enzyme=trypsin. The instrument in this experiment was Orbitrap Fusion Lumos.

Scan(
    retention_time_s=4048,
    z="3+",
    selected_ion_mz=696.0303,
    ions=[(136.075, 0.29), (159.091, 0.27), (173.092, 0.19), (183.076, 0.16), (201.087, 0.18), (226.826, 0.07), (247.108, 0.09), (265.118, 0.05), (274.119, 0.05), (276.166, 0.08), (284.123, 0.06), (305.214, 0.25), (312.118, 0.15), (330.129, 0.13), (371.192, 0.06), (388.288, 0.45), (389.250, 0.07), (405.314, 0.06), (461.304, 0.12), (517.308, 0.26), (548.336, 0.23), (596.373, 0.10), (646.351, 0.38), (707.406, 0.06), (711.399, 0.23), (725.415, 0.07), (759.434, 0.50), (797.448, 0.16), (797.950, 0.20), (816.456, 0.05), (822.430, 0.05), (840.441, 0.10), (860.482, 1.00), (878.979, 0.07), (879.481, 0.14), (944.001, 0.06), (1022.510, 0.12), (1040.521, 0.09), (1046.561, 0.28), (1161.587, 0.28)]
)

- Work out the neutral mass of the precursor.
  2085.069 Da = 3 × (m/z − 1.00728).

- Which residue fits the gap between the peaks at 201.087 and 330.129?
  The separation is 129.042, consistent with glutamate (E) at residue mass 129.043.

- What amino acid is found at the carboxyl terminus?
  R = arginine.

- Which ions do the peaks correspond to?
  276.166 -> y2 +TR, 389.250 -> y3 +I, 517.308 -> y4 +Q, 646.351 -> y5 +E, 759.434 -> y6 +I, 860.482 -> y7 +T, 1046.561 -> y8 +W, 1161.587 -> y9 +D, 797.448 -> y10^2+ +K[+304.2071], 878.979 -> y11^2+ +Y, 201.087 -> b2 +EA, 330.129 -> b3 +E, 1040.521 -> b6 +YK[+304.2071]D, 183.076 -> b2-H2O, 312.118 -> b3-H2O, 1022.510 -> b6-H2O, 173.092 -> a2, 371.192 -> int(IEQ), 548.336 -> int(K[+304.2071]D), 596.373 -> int(YK[+304.2071]), 707.406 -> int(EYK[+304.2071]-H2O), 711.399 -> int(YK[+304.2071]D), 725.415 -> int(EYK[+304.2071]), 840.441 -> int(EYK[+304.2071]D), 136.075 -> Y immonium, 159.091 -> W immonium, 305.214 -> tag ion, 797.950 -> y10^2+ M+1, 879.481 -> y11^2+ M+1

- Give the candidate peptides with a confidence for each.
  EAEYK[+304.2071]DWTIEQITR
Assignment confidence: 0.99
Competing matches: none in contention

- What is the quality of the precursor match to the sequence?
  The calculated value is m/z 696.0307, and the resulting error is -0.6 ppm.

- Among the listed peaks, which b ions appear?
  b2, b3 and b6.

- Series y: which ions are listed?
  y2, y3, y4, y5, y6, y7, y8, y9, y10 and y11.